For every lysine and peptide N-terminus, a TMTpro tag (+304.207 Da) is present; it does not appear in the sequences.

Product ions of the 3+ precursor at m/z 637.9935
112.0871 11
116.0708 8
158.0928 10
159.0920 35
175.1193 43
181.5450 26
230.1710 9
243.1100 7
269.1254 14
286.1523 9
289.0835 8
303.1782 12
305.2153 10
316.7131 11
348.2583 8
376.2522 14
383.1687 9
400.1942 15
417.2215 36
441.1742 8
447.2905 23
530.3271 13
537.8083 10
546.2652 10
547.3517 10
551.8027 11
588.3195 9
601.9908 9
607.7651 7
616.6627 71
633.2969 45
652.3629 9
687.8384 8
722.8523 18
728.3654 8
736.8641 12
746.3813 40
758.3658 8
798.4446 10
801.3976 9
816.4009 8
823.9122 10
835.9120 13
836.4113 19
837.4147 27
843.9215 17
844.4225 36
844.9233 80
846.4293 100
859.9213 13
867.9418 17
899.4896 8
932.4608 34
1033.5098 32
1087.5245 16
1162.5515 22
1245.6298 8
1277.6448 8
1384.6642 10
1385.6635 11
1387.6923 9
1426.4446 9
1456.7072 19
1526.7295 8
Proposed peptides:
  AAM(ox)RETWLSENQR	99%
Monoisotopic mass: 1910.9593 Da | Error: -0.3 ppm | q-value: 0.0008 | Measured neutral mass: 1910.959 Da | Residues the ladder does not order: M3-R4
Fragment assignments:
112.0871 11 R-NH3 immonium
116.0708 8 unknown
158.0928 10 y1-NH3+
159.0920 35 W immonium
175.1193 43 y1+
181.5450 26 unknown
230.1710 9 unknown
243.1100 7 unknown
269.1254 14 unknown
286.1523 9 y2-NH3+
289.0835 8 unknown
303.1782 12 y2+
305.2153 10 cleaved tag
316.7131 11 unknown
348.2583 8 a1+
376.2522 14 b1+
383.1687 9 unknown
400.1942 15 y3-NH3+
417.2215 36 y3+
441.1742 8 unknown
447.2905 23 b2+
530.3271 13 b3-CH4SO+
537.8083 10 unknown
546.2652 10 y4+
547.3517 10 unknown
551.8027 11 unknown
588.3195 9 unknown
601.9908 9 unknown
607.7651 7 unknown
616.6627 71 parent-CH4SO+++
633.2969 45 y5+
652.3629 9 unknown
687.8384 8 unknown
722.8523 18 unknown
728.3654 8 y6-H2O+
736.8641 12 unknown
746.3813 40 y6+
758.3658 8 unknown
798.4446 10 unknown
801.3976 9 unknown
816.4009 8 unknown
823.9122 10 unknown
835.9120 13 unknown
836.4113 19 unknown
837.4147 27 unknown
843.9215 17 unknown
844.4225 36 unknown
844.9233 80 unknown
846.4293 100 unknown
859.9213 13 unknown
867.9418 17 unknown
899.4896 8 unknown
932.4608 34 y7+
1033.5098 32 y8+
1087.5245 16 unknown
1162.5515 22 y9+
1245.6298 8 unknown
1277.6448 8 unknown
1384.6642 10 unknown
1385.6635 11 unknown
1387.6923 9 unknown
1426.4446 9 unknown
1456.7072 19 unknown
1526.7295 8 unknown

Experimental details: In terms of species, the sample is from Mus musculus. The sample: strain: Ts65Dn x B6C3F1 offspring; material: cerebral cortex synaptic fraction; extract: Triton-insoluble synaptic fraction. Proteins were proteolysed with trypsin. Tandem mass spectra were obtained on Orbitrap Fusion.